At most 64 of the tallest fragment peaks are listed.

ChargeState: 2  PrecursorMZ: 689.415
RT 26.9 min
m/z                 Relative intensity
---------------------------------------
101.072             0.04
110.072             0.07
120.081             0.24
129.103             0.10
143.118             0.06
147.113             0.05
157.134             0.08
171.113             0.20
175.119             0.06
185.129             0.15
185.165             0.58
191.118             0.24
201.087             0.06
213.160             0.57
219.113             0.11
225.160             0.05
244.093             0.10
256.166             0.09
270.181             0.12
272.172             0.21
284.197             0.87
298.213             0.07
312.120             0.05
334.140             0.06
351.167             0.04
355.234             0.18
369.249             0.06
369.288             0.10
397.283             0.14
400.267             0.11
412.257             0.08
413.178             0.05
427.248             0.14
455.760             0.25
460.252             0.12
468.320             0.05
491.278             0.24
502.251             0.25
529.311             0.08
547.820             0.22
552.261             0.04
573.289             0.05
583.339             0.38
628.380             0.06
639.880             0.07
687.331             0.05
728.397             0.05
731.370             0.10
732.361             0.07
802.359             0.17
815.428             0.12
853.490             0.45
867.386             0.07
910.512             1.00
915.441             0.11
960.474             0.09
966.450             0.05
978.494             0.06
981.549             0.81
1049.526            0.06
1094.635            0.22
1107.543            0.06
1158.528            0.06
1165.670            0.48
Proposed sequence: VIALAGPQVEKPR
Match probability: 99%
Modified residues: none
Molecular formula: C62H108N18O17
Matched intensity: 69%
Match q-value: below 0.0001
Taxon: Photorhabdus laumondii
Order not shown by the fragments: P7-Q8
Fragment annotation:
910.512 → y8
284.197 → b3
981.549 → y9
185.165 → a2
213.160 → b2
1165.670 → y11
853.490 → y7
583.339 → y11++
455.760 → y8++
491.278 → y9++
547.820 → y10++
1094.635 → y10
272.172 → y2
185.129 → int IA
427.248 → y7++
397.283 → b4
400.267 → y3
369.288 → a4
256.166 → int ALA
529.311 → y4
157.134 → int IA-CO
639.880 → y12++
298.213 → int IAL
369.249 → int IALA
628.380 → y5
175.119 → y1
468.320 → b5
101.072 → immonium Q

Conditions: Biological source: Photorhabdus laumondii. Peptides were generated by digestion with trypsin. What were the spectra measured on? Q Exactive.